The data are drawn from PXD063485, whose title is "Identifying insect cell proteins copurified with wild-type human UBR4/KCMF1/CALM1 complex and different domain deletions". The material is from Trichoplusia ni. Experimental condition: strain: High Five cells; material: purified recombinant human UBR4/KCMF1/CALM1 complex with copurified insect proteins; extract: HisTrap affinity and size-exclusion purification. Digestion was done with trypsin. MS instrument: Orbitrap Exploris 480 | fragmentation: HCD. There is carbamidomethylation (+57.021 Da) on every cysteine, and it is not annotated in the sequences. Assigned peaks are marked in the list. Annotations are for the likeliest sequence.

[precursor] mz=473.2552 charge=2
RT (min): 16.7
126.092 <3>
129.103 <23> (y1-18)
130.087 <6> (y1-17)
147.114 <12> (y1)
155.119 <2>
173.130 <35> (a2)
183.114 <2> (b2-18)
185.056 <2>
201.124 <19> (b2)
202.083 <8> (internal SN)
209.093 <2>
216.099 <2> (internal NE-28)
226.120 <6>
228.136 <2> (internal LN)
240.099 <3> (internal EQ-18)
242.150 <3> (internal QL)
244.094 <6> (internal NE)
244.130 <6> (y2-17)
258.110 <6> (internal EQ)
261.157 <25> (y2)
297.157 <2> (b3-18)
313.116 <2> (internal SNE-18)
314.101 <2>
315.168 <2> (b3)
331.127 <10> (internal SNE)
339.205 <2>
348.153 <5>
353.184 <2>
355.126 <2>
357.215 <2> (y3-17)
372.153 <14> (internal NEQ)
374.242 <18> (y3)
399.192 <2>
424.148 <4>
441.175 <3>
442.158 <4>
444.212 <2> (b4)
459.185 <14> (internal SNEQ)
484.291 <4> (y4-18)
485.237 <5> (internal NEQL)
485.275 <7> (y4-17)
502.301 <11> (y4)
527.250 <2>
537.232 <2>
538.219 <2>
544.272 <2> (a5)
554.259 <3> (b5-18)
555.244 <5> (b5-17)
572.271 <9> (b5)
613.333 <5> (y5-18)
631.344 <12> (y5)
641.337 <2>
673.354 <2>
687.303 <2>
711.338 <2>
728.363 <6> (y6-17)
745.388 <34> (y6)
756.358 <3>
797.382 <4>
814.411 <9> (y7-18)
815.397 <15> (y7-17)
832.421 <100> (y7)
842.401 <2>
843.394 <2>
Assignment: ISNEQLNK
Confidence in the match: 0.99
Modified residues: none
Elemental formula: C39H68N12O15
Calculated mass: 944.4927 Da
Precursor error: +3.3 ppm
Matched intensity: 87%
Backbone bonds with an ion: 7 of 7
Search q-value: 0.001
Protein: Protein PRRC2C-like (LOC113493000, A0A7E5VE28)
Residues: 997-1004
Species: Trichoplusia ni
Precursor neutral mass: 944.496 Da